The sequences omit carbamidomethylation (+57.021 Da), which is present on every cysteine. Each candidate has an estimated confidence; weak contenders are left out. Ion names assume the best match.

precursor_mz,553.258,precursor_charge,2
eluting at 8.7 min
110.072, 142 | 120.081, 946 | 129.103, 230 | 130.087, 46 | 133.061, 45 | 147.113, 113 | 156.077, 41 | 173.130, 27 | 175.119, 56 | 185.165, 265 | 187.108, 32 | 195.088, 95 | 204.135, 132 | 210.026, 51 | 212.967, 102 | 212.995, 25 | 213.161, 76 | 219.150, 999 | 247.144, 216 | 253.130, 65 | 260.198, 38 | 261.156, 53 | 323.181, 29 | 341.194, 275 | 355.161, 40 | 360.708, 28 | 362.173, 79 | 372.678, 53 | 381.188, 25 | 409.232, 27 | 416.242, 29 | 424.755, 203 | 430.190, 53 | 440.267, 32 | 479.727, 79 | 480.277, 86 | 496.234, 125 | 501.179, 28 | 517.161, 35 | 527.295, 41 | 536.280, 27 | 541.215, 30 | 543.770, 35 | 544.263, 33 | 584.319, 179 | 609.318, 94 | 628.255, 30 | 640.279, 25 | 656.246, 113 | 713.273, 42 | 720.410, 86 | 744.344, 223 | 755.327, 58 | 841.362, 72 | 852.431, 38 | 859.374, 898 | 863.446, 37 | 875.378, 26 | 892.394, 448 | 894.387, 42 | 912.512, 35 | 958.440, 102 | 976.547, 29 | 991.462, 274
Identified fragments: 110.072 [imm H]; 120.081 [imm F]; 129.103 [y1-H2O]; 130.087 [y1-NH3]; 147.113 [y1]; 187.108 [y2-NH3]; 195.088 [internal HG]; 204.135 [y2]; 219.150 [a2]; 247.144 [b2]; 323.181 [y3-H2O]; 341.194 [y3]; 362.173 [b3]; 372.678 [y7(2+)]; 381.188 [internal GSVH]; 430.190 [y8(2+)]; 440.267 [y4]; 479.727 [y9(2+)]; 527.295 [y5]; 544.263 [parent-H2O(2+)]; 584.319 [y6]; 744.344 [y7]; 841.362 [y8-H2O]; 859.374 [y8]; 958.440 [y9]
Rank 1: FVDCGSVHGK
Certainty: confident
Alternatives: n/a
Mods: only the fixed ones
Theoretical neutral mass: 1104.5022 Da
Matched intensity: 64%
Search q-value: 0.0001
Organism: Danio rerio
Measured neutral mass: 1104.501 Da
Residues whose order the peaks leave open: none

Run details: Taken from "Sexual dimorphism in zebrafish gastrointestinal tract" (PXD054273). organism=Danio rerio. Conditions of this sample: material: gastrointestinal tract. Digest: trypsin. Fragmentation: HCD; instrument: Q Exactive HF.